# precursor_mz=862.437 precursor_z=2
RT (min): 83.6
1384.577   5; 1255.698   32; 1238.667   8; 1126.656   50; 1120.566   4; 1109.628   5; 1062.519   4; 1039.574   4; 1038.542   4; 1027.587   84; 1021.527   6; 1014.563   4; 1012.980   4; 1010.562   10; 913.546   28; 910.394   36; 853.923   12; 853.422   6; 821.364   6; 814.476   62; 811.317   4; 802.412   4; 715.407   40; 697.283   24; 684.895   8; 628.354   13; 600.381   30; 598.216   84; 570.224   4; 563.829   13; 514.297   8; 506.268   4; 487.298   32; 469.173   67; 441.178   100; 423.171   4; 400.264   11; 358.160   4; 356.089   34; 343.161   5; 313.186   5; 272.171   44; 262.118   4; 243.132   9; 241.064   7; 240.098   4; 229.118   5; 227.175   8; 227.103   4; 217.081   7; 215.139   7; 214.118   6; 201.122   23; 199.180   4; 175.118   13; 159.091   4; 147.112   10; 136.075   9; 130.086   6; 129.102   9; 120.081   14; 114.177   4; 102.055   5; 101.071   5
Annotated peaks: y1 175.118; y2 272.171; y3 400.264; y4 487.298; y5 600.381; y6 715.407; y7 814.476; y8 913.546; y9 1027.587; y9(2+) 514.297; y10 1126.656; y10(2+) 563.829; y11 1255.698; y11(2+) 628.354; y12(2+) 684.895; b2 241.064; b3 356.089; b4 469.173; b5 598.216; b6 697.283; b8 910.394; y9-NH3 1010.562; y10-NH3 1109.628; y11-NH3 1238.667; a4 441.178; a5 570.224; precursor-H2O(2+) 853.422; precursor-NH3(2+) 853.923; int. IS 201.122; int. VN 214.118; int. IE-CO 215.139; int. DI 229.118; int. IE 243.132; int. VNV 313.186; int. EVN 343.161; int. DIE 358.160; imm(E) 102.055
Best candidate: C(+39.99)PDIEVNVVDISKPR
Probability: 75%
Other candidates: none in contention

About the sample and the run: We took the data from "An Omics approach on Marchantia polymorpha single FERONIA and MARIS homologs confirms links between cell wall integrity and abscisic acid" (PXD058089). Sample organism: Marchantia polymorpha. The peptides come from proteins digested with trypsin. Measured on Q Exactive Plus (HCD).